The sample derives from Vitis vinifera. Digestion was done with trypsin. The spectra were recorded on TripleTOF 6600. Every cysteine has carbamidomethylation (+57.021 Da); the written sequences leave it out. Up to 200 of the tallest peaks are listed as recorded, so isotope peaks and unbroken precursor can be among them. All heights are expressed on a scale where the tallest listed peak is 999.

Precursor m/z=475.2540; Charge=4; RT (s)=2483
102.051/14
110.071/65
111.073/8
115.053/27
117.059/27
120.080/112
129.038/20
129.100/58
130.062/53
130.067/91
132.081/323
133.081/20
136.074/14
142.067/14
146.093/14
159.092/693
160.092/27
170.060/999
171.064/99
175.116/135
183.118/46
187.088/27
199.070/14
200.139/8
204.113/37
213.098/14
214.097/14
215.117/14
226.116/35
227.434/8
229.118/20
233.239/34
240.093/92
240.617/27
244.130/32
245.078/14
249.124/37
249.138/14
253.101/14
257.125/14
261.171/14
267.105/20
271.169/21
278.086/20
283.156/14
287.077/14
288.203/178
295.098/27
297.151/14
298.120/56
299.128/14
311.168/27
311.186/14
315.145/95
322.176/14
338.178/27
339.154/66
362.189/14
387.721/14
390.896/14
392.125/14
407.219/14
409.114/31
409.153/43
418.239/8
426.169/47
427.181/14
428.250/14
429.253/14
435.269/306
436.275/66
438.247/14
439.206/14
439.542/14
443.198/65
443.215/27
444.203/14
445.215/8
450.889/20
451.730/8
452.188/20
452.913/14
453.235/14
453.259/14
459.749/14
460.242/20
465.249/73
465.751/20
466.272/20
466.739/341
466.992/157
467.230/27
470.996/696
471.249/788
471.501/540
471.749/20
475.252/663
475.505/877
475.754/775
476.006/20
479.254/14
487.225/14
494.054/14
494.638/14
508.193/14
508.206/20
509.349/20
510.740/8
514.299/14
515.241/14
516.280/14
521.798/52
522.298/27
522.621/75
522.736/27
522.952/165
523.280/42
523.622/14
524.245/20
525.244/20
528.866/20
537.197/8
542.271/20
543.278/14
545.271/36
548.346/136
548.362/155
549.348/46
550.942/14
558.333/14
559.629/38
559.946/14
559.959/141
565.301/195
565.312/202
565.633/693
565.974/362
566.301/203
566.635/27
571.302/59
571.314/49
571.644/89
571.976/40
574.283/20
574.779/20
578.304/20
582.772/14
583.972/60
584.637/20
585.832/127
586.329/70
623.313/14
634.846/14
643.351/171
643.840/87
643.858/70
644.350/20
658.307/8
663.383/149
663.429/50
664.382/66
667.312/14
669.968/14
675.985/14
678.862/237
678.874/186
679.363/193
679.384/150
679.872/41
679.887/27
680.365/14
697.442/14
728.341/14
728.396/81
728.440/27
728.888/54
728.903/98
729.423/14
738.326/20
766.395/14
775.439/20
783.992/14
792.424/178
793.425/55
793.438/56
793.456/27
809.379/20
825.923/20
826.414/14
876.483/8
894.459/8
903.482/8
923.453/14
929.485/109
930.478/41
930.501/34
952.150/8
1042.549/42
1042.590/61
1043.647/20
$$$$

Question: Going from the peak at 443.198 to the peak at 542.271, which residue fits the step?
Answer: Difference 99.073, in line with valine (V) (residue mass 99.068).

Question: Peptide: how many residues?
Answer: 15 residues long.

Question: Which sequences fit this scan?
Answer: WQQVADKLHEDLFIR
Estimated confidence: confident, 99%

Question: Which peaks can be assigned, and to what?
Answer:
175.116 → y1
288.203 → y2
435.269 → y3
548.362 → y4
663.383 → y5
792.424 → y6
929.485 → y7
465.249 → y7++
1042.549 → y8
521.798 → y8++
585.832 → y9++
390.896 → y9+++
643.351 → y10++
678.862 → y11++
452.913 → y11+++
728.396 → y12++
571.314 → y14+++
315.145 → b2
443.198 → b3
542.271 → b4
728.341 → b6
450.889 → b11+++
271.169 → y2-NH3
418.239 → y3-NH3
387.721 → y6-H2O++
634.846 → y10-NH3++
298.120 → b2-NH3
426.169 → b3-NH3
524.245 → b4-H2O
525.244 → b4-NH3
545.271 → b9-NH3++
667.312 → b11-NH3++
470.996 → precursor-NH3++++
475.252 → precursor++++
428.250 → int. ADKL
110.071 → Imm-H
120.080 → Imm-F
159.092 → Imm-W
111.073 → Imm-H 13C
160.092 → Imm-W 13C
299.128 → b2-NH3 13C
436.275 → y3 13C
444.203 → b3 13C
465.751 → y7++ 13C
471.249 → precursor-NH3++++ 13C
471.501 → precursor-NH3++++ 13C2
471.749 → precursor-NH3++++ 13C3
475.505 → precursor++++ 13C
475.754 → precursor++++ 13C2
476.006 → precursor++++ 13C3
522.298 → y8++ 13C
543.278 → b4 13C
571.644 → y14+++ 13C
571.976 → y14+++ 13C2
586.329 → y9++ 13C
643.858 → y10++ 13C
644.350 → y10++ 13C2
664.382 → y5 13C
679.363 → y11++ 13C
679.872 → y11++ 13C2
680.365 → y11++ 13C3
728.888 → y12++ 13C
728.903 → y12++ 13C
793.425 → y6 13C
793.438 → y6 13C
930.478 → y7 13C
930.501 → y7 13C

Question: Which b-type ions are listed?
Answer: b2, b3, b4, b6 and b11.

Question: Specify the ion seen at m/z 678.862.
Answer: m/z 678.862: y11++, the last 11 residues (ADKLHEDLFIR), charge 2+.

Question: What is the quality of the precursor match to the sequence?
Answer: The error is +1.2 ppm, given a calculated m/z of 475.2534.